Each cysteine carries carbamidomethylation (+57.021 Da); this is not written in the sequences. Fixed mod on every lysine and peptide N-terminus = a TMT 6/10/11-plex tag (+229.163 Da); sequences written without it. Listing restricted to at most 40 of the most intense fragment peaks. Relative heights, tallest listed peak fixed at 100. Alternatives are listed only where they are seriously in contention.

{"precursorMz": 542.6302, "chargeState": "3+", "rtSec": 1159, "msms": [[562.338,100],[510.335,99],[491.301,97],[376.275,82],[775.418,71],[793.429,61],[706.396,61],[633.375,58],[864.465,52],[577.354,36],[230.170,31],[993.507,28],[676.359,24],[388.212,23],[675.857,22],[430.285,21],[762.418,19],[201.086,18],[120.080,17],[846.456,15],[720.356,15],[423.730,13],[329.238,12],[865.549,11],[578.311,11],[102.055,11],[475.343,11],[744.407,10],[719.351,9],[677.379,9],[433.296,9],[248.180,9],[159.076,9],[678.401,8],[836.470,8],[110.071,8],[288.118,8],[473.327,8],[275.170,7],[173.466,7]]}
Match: VTFESAEAADK
Estimated confidence: very high, 99%
Molecular formula: C66[13C]8H118N14[15N]2O24
Calculated mass: 1624.8714 Da
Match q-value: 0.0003
Source protein: Nucleoporin NUP53 (NUP53, G0S156)
Residues: 211-221
Observed mass: 1624.869 Da
Residues whose order the peaks leave open: none
Fragment annotation: y1 376.28, y2 491.30, y3 562.34, y4 633.38, y5 762.42, b1 329.24, b2 430.29, b3 577.35, b4 706.40, b5 793.43, b6 864.47, b7 993.51, y5-H2O 744.41, b5-H2O 775.42, b6-H2O 846.46, a4 678.40, a6 836.47, int. SA 159.08, int. AE 201.09, int. ESA 288.12, imm. E 102.06, imm. F 120.08, tag ion 230.17

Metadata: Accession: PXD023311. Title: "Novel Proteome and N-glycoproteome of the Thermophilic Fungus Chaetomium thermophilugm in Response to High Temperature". The sample is from Thermochaetoides thermophila. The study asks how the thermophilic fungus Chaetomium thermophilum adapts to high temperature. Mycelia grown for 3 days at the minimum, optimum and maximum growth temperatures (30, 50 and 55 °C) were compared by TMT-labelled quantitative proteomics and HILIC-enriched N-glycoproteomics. The sample: strain: CGMCC 3.17990; material: mycelium; medium: CCM medium; time: 3 days growth; temperature: 30, 50 and 55 °C mixed in one TMT set; fraction: 7. Digest: trypsin. Recorded with HCD fragmentation (instrument: Q Exactive Plus).